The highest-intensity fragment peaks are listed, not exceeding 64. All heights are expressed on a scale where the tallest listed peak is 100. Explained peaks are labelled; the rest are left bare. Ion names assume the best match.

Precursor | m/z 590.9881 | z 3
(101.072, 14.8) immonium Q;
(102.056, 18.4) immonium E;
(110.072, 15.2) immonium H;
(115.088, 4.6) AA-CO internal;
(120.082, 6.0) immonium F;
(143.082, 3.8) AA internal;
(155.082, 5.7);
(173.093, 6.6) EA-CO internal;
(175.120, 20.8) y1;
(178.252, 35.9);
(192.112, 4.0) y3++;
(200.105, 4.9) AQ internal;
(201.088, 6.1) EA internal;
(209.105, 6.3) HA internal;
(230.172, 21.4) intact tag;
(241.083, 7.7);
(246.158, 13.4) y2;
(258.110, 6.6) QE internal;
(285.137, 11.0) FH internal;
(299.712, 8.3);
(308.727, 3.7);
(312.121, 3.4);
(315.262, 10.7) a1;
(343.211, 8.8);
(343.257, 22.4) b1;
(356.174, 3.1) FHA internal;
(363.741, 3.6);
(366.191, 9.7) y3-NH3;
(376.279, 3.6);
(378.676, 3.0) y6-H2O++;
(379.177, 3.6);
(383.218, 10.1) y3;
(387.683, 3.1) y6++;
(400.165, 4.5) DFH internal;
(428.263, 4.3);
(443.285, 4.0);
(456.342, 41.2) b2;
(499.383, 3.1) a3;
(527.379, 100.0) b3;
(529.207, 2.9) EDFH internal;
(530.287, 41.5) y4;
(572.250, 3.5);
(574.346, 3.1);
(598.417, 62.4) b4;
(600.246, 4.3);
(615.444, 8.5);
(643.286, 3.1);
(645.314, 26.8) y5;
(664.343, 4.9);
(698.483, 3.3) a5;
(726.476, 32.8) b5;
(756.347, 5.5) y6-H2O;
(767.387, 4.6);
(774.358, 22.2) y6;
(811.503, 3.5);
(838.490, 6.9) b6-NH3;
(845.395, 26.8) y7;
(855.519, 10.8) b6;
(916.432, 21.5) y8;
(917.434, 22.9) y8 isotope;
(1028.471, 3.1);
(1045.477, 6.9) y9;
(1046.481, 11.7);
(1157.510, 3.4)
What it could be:
1) [TMT6plex]-ILAAQEAAEDFHAR 99%
Formula: C75[13C]4H124N21[15N]O24
Monoisotopic mass: 1769.9263 Da
Explained intensity: 82%
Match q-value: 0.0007

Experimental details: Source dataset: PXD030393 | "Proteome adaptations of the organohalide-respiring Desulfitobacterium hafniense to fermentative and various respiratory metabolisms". organism=Desulfitobacterium hafniense DCB-2. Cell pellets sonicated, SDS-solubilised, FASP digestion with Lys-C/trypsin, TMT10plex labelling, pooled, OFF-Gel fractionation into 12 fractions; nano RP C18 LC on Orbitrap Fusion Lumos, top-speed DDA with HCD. Conditions of this sample: strain: DCB-2; material: cells; extract: OFF-Gel peptide fraction; fraction: 03. Digested with trypsin. MS/MS on Orbitrap Fusion Lumos, fragmentation by HCD.